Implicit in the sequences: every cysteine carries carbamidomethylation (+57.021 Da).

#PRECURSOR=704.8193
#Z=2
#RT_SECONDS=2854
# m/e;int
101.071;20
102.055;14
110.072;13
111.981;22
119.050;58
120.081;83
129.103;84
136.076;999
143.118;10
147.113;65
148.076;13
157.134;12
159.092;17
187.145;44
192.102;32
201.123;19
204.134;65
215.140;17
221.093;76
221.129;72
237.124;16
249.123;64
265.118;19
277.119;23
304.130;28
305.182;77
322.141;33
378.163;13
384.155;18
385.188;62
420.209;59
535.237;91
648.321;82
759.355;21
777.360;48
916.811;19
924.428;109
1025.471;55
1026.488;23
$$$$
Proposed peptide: YGYTFELDDTGK (confidence 99%)
Elemental formula: C64H89N13O23 | Calculated mass: 1407.6194 Da | Error: +3.3 ppm | Bond coverage: 10 of 11 | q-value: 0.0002 | Source protein: DUF4153 domain-containing protein (TPE_0424, S5ZS79) | Measured neutral mass: 1407.624 Da | Residues whose order the peaks leave open: Y1-G2
Fragment matches:
102.055 → imm(E)
120.081 → imm(F)
129.103 → y1-H2O
136.076 → imm(Y)
147.113 → y1
204.134 → y2
221.093 → b2
221.129 → internal-TF-CO
237.124 → internal-YT-CO
249.123 → internal-TF
265.118 → internal-YT
277.119 → internal-FE
304.130 → internal-GYT-H2O
305.182 → y3
322.141 → internal-GYT
378.163 → internal-TFE
384.155 → b3
420.209 → y4
535.237 → y5
648.321 → y6
759.355 → y7-H2O
777.360 → y7
924.428 → y8
1025.471 → y9

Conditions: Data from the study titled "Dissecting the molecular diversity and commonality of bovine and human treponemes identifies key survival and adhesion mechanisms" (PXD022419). Enzymatic digestion was performed using trypsin. The spectra were recorded on Q Exactive.